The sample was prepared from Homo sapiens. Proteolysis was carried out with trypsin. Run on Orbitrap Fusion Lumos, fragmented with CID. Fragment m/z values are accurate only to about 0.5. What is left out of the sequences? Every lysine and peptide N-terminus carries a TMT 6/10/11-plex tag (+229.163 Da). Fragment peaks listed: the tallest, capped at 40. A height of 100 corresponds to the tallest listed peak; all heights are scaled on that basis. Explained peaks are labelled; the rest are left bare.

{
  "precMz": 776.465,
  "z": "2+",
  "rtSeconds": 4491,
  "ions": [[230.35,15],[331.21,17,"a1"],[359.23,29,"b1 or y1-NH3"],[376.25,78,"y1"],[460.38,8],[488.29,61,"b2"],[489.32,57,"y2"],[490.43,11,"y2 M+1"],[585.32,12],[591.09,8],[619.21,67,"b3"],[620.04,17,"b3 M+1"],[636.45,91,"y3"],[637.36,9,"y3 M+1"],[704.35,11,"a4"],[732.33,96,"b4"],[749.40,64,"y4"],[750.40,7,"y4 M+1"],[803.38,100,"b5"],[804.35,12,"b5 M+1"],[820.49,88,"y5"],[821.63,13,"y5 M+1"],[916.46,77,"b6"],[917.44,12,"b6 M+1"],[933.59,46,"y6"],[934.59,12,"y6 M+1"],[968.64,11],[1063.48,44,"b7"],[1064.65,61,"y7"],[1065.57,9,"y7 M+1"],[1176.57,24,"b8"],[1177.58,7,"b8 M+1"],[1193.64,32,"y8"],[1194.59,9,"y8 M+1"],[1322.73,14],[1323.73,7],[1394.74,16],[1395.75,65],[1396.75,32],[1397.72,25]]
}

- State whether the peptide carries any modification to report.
  No, there is none to report.

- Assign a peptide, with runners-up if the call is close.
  {"EEMLALFLK": "firm"}

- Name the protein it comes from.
  GRB10-interacting GYF protein 2 (GIGYF2, Q6Y7W6), residues 46 to 54.

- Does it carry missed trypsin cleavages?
  Missed cleavages: none.

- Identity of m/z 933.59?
  Identity of m/z 933.59: y6 - the last 6 residues (LALFLK), charge 1+.